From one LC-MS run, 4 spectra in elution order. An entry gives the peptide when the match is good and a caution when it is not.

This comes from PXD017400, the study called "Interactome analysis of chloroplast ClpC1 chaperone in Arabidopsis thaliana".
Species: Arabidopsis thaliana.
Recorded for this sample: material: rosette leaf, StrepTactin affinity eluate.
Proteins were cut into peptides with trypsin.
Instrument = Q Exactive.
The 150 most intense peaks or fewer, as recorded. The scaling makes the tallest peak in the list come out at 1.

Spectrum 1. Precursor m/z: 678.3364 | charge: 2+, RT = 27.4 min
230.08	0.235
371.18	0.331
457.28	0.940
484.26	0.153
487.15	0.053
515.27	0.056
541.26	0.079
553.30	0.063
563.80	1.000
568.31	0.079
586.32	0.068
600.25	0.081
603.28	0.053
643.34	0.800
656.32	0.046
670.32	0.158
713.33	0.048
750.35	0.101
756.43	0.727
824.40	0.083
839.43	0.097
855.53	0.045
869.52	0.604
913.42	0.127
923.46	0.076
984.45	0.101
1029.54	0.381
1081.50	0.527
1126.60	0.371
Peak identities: {"563.80": "y11(2+)", "457.28": "y5", "643.34": "y7", "756.43": "y8", "869.52": "y9", "1029.54": "y10", "1126.60": "y11", "371.18": "internal PC[Carbamidomethyl]L", "230.08": "b2", "670.32": "internal PC[Carbamidomethyl]LIGE", "484.26": "internal PC[Carbamidomethyl]LI", "600.25": "b5", "568.31": "y6-18", "586.32": "y6", "515.27": "y10(2+)", "487.15": "b4", "713.33": "b6"}
Plausible peptides:
#1 N[Deamidated]NPC[Carbamidomethyl]LIGEPGVGK [0.50]
#2 NN[Deamidated]PC[Carbamidomethyl]LIGEPGVGK [0.45]
These differ only in where the modification sits.

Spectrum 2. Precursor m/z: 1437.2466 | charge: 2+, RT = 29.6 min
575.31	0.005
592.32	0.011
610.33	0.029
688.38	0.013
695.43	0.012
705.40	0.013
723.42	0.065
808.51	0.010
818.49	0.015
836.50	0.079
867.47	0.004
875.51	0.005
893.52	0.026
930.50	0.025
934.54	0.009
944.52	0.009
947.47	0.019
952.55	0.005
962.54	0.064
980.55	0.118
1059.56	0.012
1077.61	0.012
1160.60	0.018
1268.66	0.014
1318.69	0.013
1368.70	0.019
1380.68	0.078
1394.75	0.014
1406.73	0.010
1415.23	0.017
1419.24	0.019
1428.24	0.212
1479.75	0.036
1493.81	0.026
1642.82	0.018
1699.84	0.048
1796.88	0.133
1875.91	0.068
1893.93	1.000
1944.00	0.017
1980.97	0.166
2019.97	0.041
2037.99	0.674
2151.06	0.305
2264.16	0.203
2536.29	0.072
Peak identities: {"1893.93": "y18", "2037.99": "y20", "2151.06": "y21", "1428.24": "p-18(2+)", "2264.16": "y22", "1980.97": "y19", "1796.88": "y17", "980.55": "b9", "836.50": "b7", "1380.68": "y13", "2536.29": "y24", "1875.91": "y18-18", "723.42": "b6", "962.54": "b9-18", "1699.84": "y16", "2019.97": "y20-18", "1479.75": "y14", "610.33": "b5", "893.52": "b8", "1493.81": "b14", "930.50": "y9", "947.47": "y18(2+)", "1368.70": "y26(2+)", "1642.82": "y15", "1160.60": "y11", "1944.00": "b18", "818.49": "b7-18", "1268.66": "y24(2+)", "1394.75": "b13", "705.40": "b6-18", "695.43": "a6", "1077.61": "b10", "592.32": "b5-18", "808.51": "a7", "952.55": "a9", "575.31": "y5", "875.51": "b8-18"}
Plausible peptides:
#1 HTVSK[Carbamidomethyl]LIGSPPGYVGYTEGGQLTEAVR [0.65]
#2 [Carbamidomethyl]-HTVSKLIGSPPGYVGYTEGGQLTEAVR [0.05]
These differ only in where the modification sits.

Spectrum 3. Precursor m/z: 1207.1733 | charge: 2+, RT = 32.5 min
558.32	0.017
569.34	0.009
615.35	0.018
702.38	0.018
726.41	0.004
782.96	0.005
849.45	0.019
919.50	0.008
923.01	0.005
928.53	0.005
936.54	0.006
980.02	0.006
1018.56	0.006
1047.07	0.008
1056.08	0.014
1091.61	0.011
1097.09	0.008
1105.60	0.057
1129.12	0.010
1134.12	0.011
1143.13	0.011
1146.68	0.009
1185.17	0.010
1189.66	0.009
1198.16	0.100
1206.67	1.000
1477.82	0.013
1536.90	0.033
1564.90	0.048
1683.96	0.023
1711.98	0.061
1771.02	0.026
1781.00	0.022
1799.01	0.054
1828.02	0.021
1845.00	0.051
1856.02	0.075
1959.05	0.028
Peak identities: {"1198.16": "p-18(2+)", "1856.02": "b17", "1711.98": "b15", "1105.60": "b21(2+)", "1799.01": "b16", "1845.00": "y18", "1564.90": "b14", "1536.90": "a14", "1959.05": "y19", "1683.96": "a15", "1781.00": "b16-18", "1828.02": "a17", "849.45": "y9", "702.38": "y8", "615.35": "y7", "558.32": "y6", "1056.08": "b20(2+)", "1477.82": "y15", "1091.61": "y21-18(2+)", "1134.12": "b22(2+)", "1129.12": "y22(2+)", "1146.68": "b10", "569.34": "b5", "1047.07": "b20-18(2+)", "1097.09": "b21-17(2+)", "919.50": "b8-17", "936.54": "b8", "980.02": "y19(2+)", "1018.56": "b19-18(2+)", "782.96": "b14(2+)", "923.01": "y18(2+)", "928.53": "b17(2+)", "726.41": "b13(2+)"}
Plausible peptides:
#1 [Carbamidomethyl]-VGLKNPNRPIASFIFSGPTGVGK [0.50]
#2 VGLK[Carbamidomethyl]NPNRPIASFIFSGPTGVGK [0.20]
These differ only in where the modification sits.

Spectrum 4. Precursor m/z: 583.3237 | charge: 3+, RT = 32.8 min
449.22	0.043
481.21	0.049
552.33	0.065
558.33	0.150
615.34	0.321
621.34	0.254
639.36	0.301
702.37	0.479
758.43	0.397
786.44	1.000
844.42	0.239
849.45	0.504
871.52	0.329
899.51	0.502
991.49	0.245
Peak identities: {"786.44": "b7", "849.45": "y9", "899.51": "b8", "702.37": "y8", "758.43": "a7", "871.52": "a8", "615.34": "y7", "639.36": "b6", "621.34": "b6-18", "558.33": "y6", "552.33": "b5"}
Plausible peptides:
#1 NRPIASFIFSGPTGVGK [0.90]
Calculated monoisotopic mass: 1746.9417 Da; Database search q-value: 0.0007